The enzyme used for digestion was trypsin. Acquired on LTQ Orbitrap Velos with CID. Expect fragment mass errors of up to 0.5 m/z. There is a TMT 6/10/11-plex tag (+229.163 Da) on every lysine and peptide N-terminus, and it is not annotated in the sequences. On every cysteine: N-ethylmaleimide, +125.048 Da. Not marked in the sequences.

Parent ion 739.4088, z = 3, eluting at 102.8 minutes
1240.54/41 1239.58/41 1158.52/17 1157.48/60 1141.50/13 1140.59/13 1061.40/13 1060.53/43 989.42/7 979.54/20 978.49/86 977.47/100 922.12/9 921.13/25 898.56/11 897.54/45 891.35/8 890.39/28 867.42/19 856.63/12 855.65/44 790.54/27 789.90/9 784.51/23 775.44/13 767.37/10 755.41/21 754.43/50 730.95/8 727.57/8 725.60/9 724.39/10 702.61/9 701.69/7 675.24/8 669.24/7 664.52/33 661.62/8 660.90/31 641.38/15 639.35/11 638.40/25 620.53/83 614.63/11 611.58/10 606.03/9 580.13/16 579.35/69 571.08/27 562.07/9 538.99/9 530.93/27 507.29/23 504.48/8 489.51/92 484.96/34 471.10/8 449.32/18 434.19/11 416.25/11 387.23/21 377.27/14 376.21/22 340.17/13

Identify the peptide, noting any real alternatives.
GEPGAILTGDVPLEMMK (99%)

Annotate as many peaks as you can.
{"y6": 977.47, "y6^2+": 489.51, "b11^2+": 620.53, "b6": 754.43, "b15^2+": 855.65, "b11": 1239.58, "b8^2+": 484.96, "b10^2+": 571.08, "b16^2+": 921.13, "y3": 638.40, "y2": 507.29, "y1": 376.21, "b6 isotope": 755.41, "b7": 867.42, "b5": 641.38, "b10": 1140.59, "y3 isotope": 639.35, "b2": 416.25, "y4": 767.37, "b14^2+": 789.90, "y7^2+": 538.99, "b9-H2O^2+": 504.48, "y10^2+": 675.24, "b12^2+": 669.24}

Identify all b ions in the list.
b2, b5, b6, b7, b8, b10, b11, b12, b14, b15 and b16.